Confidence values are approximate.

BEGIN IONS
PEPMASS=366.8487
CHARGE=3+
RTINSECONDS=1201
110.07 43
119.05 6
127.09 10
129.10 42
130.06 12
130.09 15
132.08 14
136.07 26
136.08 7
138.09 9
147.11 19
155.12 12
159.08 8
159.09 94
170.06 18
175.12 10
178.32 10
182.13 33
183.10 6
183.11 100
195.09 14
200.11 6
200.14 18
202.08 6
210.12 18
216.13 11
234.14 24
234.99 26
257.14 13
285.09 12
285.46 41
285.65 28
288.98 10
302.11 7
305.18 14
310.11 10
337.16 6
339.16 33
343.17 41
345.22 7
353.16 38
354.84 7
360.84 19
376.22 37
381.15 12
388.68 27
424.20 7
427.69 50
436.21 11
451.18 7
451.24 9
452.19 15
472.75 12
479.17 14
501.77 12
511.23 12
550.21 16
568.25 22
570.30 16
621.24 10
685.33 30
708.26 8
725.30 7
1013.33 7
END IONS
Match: QVWDGHAASK 99%
Modifications: none; Explained intensity: 57%; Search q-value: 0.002; Residues whose order the peaks leave open: Q1-V2
Assignments:
110.07 immonium H
129.10 y1-H2O+
130.09 y1-NH3+
147.11 y1+
159.08 internal AS
159.09 immonium W
195.09 internal GH
200.14 a2+
210.12 b2-H2O+
216.13 y2-H2O+
234.14 y2+
257.14 y5++
285.65 y6++
302.11 internal WD
305.18 y3+
310.11 internal DGH
337.16 internal GHAA
343.17 y7++
353.16 b6-H2O++
360.84 precursor-H2O+++
376.22 y4+
381.15 internal DGHA
388.68 b7-H2O++
424.20 b8-H2O++
427.69 y8-NH3++
436.21 y8++
511.23 b4-H2O+
568.25 b5-H2O+
570.30 y6+
685.33 y7+

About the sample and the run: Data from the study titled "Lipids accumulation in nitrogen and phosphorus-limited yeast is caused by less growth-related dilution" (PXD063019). Species in the dataset: Yarrowia lipolytica and Rhodotorula toruloides. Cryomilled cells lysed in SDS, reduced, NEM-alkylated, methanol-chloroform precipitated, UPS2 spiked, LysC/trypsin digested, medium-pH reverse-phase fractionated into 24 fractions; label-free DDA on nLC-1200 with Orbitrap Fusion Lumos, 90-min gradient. Recorded for this sample: strain: IFO0880; material: cells; method: label-free data-dependent acquisition, Orbitrap Fusion Lumos. The protein sample was treated with trypsin for digestion. Fragmentation type: HCD.